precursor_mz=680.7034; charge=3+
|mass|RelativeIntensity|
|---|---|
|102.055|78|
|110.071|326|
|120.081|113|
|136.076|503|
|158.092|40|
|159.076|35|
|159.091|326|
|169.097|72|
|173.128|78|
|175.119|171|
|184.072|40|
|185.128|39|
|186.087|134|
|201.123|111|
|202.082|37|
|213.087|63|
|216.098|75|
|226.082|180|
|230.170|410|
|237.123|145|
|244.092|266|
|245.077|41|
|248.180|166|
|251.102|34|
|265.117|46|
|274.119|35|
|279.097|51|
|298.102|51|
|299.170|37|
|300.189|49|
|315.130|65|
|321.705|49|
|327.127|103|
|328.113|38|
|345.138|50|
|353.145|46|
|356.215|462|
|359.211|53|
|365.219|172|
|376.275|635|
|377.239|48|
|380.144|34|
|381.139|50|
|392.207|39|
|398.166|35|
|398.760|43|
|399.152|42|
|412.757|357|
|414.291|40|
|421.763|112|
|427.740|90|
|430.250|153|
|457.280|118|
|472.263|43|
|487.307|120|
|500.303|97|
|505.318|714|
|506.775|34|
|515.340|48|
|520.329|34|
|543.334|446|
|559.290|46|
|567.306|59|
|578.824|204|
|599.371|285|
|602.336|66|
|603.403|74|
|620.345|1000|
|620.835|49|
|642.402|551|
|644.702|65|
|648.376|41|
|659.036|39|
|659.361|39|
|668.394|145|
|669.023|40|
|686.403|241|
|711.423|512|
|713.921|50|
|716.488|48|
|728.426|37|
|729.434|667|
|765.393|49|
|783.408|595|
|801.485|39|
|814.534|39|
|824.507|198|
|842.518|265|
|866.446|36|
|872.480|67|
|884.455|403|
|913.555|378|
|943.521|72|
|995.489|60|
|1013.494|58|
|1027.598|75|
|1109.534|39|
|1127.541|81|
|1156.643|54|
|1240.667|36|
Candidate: [TMT6plex]-EAIVSLANETYDEK[TMT6plex] (prob. 0.99)
Calculated monoisotopic mass: 2039.0828 Da
Bonds covered: 13 of 13
Protein: Uncharacterized protein (E8L03_11140, A0ABX6NH35)
Observed mass: 2039.088 Da
Order not fixed by the main ion series: none
Fragment ions:
imm(E)	102.06
imm(Y)	136.08
internal AN-CO	158.09
internal SL-CO	173.13
internal AI	185.13
internal AN	186.09
internal SL	201.12
internal NE-CO	216.10
internal NE-H2O	226.08
intact tag	230.17
internal TY-CO	237.12
internal NE	244.09
internal DE	245.08
internal YD-CO	251.10
internal TY	265.12
internal YD	279.10
internal LAN	299.17
internal IVS	300.19
internal ANE	315.13
internal NET-H2O	327.13
internal NET	345.14
b1	359.21
y1	376.28
internal TYD	380.14
y4^2+	392.21
b2	430.25
y2-H2O	487.31
y2	505.32
a3	515.34
b3	543.33
y3-H2O	602.34
y3	620.35
b4	642.40
b5-H2O	711.42
b5	729.43
y4-H2O	765.39
y4	783.41
b6-H2O	824.51
b6	842.52
y5-H2O	866.45
y5	884.46
b7	913.56
y6-H2O	995.49
y6	1013.49
b8	1027.60
y7-H2O	1109.53
y7	1127.54
b9	1156.64
b10-NH3	1240.67

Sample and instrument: organism=Oceanidesulfovibrio marinus. Sample conditions: run type: fraction series; strain: CS1; material: cells. The proteins were cleaved with trypsin. These are HCD spectra acquired on Q Exactive Plus.